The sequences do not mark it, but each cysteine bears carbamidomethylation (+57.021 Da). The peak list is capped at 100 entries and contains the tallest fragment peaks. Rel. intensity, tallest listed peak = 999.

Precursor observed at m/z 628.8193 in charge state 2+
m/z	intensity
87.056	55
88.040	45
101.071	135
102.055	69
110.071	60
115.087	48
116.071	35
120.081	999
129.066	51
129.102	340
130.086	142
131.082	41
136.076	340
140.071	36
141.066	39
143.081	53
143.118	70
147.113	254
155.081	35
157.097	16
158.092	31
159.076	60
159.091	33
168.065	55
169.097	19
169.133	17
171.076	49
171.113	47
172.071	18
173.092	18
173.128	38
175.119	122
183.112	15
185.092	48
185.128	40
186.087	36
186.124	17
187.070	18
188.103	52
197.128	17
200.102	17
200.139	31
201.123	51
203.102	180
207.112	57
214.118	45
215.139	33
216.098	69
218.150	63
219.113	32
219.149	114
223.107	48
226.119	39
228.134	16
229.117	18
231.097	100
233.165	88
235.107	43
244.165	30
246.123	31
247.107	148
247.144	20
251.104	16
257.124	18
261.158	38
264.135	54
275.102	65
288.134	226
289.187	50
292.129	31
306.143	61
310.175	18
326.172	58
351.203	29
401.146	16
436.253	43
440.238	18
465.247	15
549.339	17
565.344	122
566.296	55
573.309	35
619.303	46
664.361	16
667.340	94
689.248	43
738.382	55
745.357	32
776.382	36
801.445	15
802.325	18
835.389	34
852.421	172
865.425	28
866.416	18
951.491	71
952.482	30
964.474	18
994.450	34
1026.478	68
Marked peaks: 147.113 y1+ +K, 351.203 y3+ +GF, 465.247 y4+ +N, 566.296 y5+ +T, 667.340 y6+ +T, 738.382 y7+ +A, 852.421 y8+ +N, 951.491 y9+ +V, 159.076 b2+ +AS, 306.143 b3+ +F, 129.102 y1-H2O+, 130.086 y1-NH3+, 835.389 y8-NH3+, 141.066 b2-H2O+, 288.134 b3-H2O+, 131.082 a2+, 87.056 immonium N, 120.081 immonium F
ID: ASFVNATTNGFK [99%]
PTMs: none
Chemical formula: C56H85N15O18
Monoisotopic mass: 1255.6197 Da
Explained intensity: 41%
Bond coverage: 9 of 11
Species: Phaeocystis antarctica
Order taken from the database: A1-S2, G10-F11

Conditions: Organism(s): Phaeocystis antarctica. Digestion was done with trypsin. Acquisition instrument: Q Exactive.